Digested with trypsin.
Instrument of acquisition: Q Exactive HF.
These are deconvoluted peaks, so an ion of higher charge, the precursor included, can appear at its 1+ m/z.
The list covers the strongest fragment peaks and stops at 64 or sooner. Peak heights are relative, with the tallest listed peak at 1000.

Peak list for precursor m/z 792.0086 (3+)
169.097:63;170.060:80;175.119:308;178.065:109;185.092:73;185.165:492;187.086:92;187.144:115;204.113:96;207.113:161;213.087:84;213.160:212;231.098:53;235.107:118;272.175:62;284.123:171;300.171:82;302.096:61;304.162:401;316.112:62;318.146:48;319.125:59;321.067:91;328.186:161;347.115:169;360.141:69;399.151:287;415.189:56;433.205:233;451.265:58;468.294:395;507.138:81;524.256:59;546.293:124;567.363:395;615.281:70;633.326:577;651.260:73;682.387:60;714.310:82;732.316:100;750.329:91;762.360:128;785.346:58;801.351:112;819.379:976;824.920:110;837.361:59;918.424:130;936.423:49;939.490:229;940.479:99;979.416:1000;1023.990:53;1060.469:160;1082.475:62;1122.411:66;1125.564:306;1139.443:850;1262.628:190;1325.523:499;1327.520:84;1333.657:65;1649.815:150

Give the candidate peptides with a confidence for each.
YATEEGVSVIWC(cam)C(cam)GESLEER
Assignment confidence: good

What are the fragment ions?
ion	m/z
y1+	175.119
int. VI-CO	185.165
a2+	207.113
int. TE-H2O	213.087
int. VI	213.160
int. TE	231.098
b2+	235.107
int. IW-CO	272.175
int. IW	300.171
y2+	304.162
int. EEG	316.112
b3-H2O+	318.146
int. C(cam)C(cam)	321.067
int. WC(cam)	347.115
int. TEE	360.141
y3-H2O+	415.189
y3+	433.205
y4+	546.293
y5+	633.326
b6+	651.260
b7-H2O+	732.316
b7+	750.329
y6+	762.360
y7+	819.379
b8+	837.361
b9-H2O+	918.424
b9+	936.423
y8+	979.416
y9-NH3+	1122.411
y9+	1139.443
y10+	1325.523

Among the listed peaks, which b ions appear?
b2, b6, b7, b8 and b9.

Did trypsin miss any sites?
No.

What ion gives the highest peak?
The peak at m/z 979.416 is the ion y8+, which here means the last 8 residues (CGESLEER), charge 1+.

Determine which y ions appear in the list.
y1, y2, y3, y4, y5, y6, y7, y8, y9 and y10.